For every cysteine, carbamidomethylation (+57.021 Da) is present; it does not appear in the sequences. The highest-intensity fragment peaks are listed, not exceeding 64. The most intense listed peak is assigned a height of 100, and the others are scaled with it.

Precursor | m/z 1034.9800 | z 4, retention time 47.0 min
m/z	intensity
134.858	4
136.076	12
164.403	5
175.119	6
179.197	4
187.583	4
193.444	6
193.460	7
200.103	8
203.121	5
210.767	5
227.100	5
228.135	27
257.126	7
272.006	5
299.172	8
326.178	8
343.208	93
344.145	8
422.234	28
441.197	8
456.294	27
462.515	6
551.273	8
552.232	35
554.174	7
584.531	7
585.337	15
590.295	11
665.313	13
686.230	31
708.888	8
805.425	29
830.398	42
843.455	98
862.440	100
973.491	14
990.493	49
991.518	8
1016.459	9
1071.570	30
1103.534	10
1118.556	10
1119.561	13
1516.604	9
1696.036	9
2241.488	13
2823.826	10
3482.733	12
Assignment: EPLDDLFPNDEDDPGQGIQQQHSSAAAAAQQGGYEIPAR picked at isotope +1 (80%)
Peak assignments:
m/z 862.440: y8
m/z 343.208: y3
m/z 990.493: y9
m/z 830.398: b7
m/z 552.232: b5-H2O
m/z 686.230: internal-PNDEDD
m/z 805.425: y7
m/z 456.294: y4
m/z 585.337: y5
m/z 973.491: y9-NH3
m/z 665.313: b6-H2O
m/z 1119.561: y10 isotope
m/z 136.076: immonium Y
m/z 1118.556: y10
m/z 326.178: y3-NH3
m/z 344.145: internal-LDD
m/z 200.103: internal-AQ
m/z 299.172: internal-QGI
m/z 441.197: internal-PLDD
m/z 551.273: y10-NH3 2+
m/z 257.126: internal-QQ
m/z 175.119: y1
m/z 227.100: b2

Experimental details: Organism of origin: Homo sapiens. Peptides were generated by digestion with trypsin. Peptides were fragmented with HCD.